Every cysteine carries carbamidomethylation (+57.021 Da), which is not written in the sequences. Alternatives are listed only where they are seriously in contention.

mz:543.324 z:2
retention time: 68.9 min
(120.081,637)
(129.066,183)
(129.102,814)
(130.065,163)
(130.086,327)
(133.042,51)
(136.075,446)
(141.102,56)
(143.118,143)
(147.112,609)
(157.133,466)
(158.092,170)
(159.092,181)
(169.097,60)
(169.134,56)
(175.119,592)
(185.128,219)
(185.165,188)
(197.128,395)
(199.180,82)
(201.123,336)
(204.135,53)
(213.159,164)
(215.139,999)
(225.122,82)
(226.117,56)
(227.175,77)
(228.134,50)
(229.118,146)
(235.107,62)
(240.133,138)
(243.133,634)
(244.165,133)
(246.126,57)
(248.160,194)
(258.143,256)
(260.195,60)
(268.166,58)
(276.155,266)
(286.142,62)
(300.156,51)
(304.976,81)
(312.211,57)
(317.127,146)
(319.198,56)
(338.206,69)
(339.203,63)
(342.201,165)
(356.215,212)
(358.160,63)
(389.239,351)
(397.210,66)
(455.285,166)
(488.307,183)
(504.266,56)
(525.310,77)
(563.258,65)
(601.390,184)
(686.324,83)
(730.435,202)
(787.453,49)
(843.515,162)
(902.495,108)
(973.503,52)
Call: EILELVIEK
Conf.: near certain, 99%
Also possible: none close
Mods: none
Elemental formula: C50H88N10O16
Theoretical neutral mass: 1084.6380 Da
Matched intensity: 45%
Cleavages seen: 7 of 8
Protein match: RNA polymerase I-specific transcription initiation factor RRN3 (Rrn3, B2RS91)
Location: 240-248
Protein's organism: Mus musculus
Measured neutral mass: 1084.633 Da
Assignments:
(120.081,637) [unknown]
(129.066,183) [unknown]
(129.102,814) [y1-H2O+]
(130.065,163) [unknown]
(130.086,327) [y1-NH3+]
(133.042,51) [unknown]
(136.075,446) [unknown]
(141.102,56) [unknown]
(143.118,143) [unknown]
(147.112,609) [y1+]
(157.133,466) [unknown]
(158.092,170) [unknown]
(159.092,181) [unknown]
(169.097,60) [unknown]
(169.134,56) [unknown]
(175.119,592) [unknown]
(185.128,219) [unknown]
(185.165,188) [unknown]
(197.128,395) [unknown]
(199.180,82) [unknown]
(201.123,336) [unknown]
(204.135,53) [unknown]
(213.159,164) [unknown]
(215.139,999) [a2+]
(225.122,82) [b2-H2O+]
(226.117,56) [unknown]
(227.175,77) [unknown]
(228.134,50) [unknown]
(229.118,146) [unknown]
(235.107,62) [unknown]
(240.133,138) [unknown]
(243.133,634) [b2+]
(244.165,133) [unknown]
(246.126,57) [unknown]
(248.160,194) [unknown]
(258.143,256) [y2-H2O+]
(260.195,60) [unknown]
(268.166,58) [unknown]
(276.155,266) [y2+]
(286.142,62) [unknown]
(300.156,51) [unknown]
(304.976,81) [unknown]
(312.211,57) [unknown]
(317.127,146) [unknown]
(319.198,56) [unknown]
(338.206,69) [b3-H2O+]
(339.203,63) [unknown]
(342.201,165) [ELV internal]
(356.215,212) [b3+]
(358.160,63) [unknown]
(389.239,351) [y3+]
(397.210,66) [unknown]
(455.285,166) [LELV internal]
(488.307,183) [y4+]
(504.266,56) [unknown]
(525.310,77) [unknown]
(563.258,65) [unknown]
(601.390,184) [y5+]
(686.324,83) [unknown]
(730.435,202) [y6+]
(787.453,49) [unknown]
(843.515,162) [y7+]
(902.495,108) [unknown]
(973.503,52) [unknown]

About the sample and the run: The sample material stems from Mus musculus. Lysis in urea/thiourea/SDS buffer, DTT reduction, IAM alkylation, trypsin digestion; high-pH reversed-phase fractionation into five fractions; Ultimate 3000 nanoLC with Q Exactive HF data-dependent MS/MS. Sample conditions: material: male germ cells; fraction: fraction 1. Protease: trypsin. Peptides were fragmented with HCD and the spectra were recorded on Q Exactive HF.